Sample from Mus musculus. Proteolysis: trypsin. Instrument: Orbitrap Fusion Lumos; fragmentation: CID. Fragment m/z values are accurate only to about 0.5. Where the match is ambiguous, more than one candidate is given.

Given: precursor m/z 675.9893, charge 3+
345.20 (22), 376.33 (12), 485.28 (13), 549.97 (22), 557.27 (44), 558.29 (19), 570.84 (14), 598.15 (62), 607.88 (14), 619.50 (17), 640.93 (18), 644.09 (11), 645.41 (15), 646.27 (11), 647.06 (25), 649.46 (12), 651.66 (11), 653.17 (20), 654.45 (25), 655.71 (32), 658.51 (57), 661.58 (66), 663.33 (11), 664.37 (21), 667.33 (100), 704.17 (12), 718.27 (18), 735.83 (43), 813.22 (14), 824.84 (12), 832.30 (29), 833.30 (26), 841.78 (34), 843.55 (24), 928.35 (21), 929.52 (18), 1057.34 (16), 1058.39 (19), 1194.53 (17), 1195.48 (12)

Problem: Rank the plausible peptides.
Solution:
* [+229.1629]-DPDFQHEDYNFLTR (confidence 0.99)

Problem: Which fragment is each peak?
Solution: 928.35 y7 | 1057.34 y8 | 1194.53 y9 | 661.58 y10^2 | 735.83 y11^2 | 841.78 y13^2 | 345.20 b1 | 557.27 b3 | 832.30 b5 | 485.28 b6^2 | 549.97 b7^2 | 598.15 y9^2 or b8-H2O^2 | 558.29 b3 isotope | 1195.48 y9 isotope

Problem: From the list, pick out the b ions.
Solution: b1, b3, b5, b6 and b7.

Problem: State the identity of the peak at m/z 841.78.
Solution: You are looking at y13^2 at m/z 841.78, which corresponds to the last 13 residues (PDFQHEDYNFLTR), charge 2+.